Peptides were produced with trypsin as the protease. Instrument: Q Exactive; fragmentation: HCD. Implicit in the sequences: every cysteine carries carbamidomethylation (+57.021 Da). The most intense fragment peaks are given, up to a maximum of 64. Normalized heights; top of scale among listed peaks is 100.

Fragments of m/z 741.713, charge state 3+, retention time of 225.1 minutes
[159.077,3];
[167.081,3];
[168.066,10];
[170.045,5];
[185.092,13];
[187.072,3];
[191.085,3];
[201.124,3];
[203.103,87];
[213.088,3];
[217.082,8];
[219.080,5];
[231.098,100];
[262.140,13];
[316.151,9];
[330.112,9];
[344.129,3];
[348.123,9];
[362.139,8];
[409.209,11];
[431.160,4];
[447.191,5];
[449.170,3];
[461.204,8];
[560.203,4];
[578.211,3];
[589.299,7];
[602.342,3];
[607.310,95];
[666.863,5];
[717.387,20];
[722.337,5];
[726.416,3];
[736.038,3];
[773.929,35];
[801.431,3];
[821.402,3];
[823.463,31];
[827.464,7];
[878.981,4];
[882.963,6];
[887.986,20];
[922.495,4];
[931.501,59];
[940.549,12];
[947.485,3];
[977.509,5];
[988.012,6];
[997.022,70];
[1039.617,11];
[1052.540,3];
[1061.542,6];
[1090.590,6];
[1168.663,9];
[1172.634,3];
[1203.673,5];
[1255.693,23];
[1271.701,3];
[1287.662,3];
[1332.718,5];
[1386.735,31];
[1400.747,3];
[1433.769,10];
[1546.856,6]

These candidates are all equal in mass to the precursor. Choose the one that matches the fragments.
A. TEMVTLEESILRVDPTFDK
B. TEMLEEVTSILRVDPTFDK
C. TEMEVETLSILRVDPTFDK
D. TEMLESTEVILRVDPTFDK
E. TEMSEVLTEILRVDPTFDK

TEMSEVLTEILRVDPTFDK, choice E.

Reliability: very high
Peak assignments: y2 (262.140) | y3 (409.209) | y5 (607.310) | y6 (722.337) | y7 (821.402) | y8 (977.509) | y9 (1090.590) | y10 (1203.673) | y10^2 (602.342) | y11 (1332.718) | y11^2 (666.863) | y12 (1433.769) | y12^2 (717.387) | y13 (1546.856) | y13^2 (773.929) | y14^2 (823.463) | y15^2 (887.986) | y16^2 (931.501) | y17^2 (997.022) | y18^2 (1061.542) | b2 (231.098) | b3 (362.139) | b4 (449.170) | b5 (578.211) | y5-18 (589.299) | y15-18^2 (878.981) | y16-18^2 (922.495) | y17-18^2 (988.012) | y18-18^2 (1052.540) | b2-18 (213.088) | b3-18 (344.129) | b4-18 (431.160) | b5-18 (560.203) | a2 (203.103) | precursor-17^3 (736.038) | internal MS-28 (191.085) | internal SE (217.082) | internal MS (219.080) | internal SEV (316.151) | internal EMS-18 (330.112) | internal EMS (348.123) | internal MSEV (447.191) | internal DPTF (461.204)